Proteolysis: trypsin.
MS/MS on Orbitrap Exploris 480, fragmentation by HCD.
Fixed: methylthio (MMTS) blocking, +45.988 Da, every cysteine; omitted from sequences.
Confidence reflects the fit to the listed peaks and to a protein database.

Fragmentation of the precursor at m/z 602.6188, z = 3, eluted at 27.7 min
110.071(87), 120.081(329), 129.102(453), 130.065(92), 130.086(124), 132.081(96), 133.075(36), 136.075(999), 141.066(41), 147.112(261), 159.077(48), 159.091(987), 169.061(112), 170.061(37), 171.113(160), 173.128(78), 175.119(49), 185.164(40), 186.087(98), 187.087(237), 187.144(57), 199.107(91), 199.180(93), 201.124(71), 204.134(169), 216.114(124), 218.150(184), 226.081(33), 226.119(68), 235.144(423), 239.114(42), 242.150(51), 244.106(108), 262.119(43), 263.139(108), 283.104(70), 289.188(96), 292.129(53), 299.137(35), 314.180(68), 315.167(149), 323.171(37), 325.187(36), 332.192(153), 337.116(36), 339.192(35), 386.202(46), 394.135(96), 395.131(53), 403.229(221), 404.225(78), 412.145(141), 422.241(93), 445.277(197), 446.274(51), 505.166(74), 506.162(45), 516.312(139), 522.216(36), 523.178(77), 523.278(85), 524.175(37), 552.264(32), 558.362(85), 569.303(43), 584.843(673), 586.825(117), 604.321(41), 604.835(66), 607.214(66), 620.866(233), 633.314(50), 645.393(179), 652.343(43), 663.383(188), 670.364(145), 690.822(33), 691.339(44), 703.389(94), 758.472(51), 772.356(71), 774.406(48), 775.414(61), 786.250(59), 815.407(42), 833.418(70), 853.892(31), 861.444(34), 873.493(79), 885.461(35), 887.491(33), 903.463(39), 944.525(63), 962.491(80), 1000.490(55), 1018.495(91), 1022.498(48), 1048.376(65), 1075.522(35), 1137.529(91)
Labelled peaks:
* 147.11 = y1
* 204.13 = y2
* 332.19 = y3
* 445.28 = y4
* 558.36 = y5
* 645.39 = y6
* 758.47 = y7
* 873.49 = y8
* 1022.50 = y9
* 1137.53 = y10
* 633.31 = y11²⁺
* 690.82 = y12²⁺
* 772.36 = y13²⁺
* 853.89 = y14²⁺
* 263.14 = b2
* 1048.38 = b8
* 129.10 = y1-H2O
* 130.09 = y1-NH3
* 314.18 = y3-H2O
* 315.17 = y3-NH3
* 235.14 = a2
* 522.22 = int. YDKD
* 136.08 = imm. Y
Candidate: VYYDKDCDLSIIQGK
Certainty: 99%
Calculated mass: 1804.8376 Da
Precursor error: -1.7 ppm
Cleavages seen: 14 of 14
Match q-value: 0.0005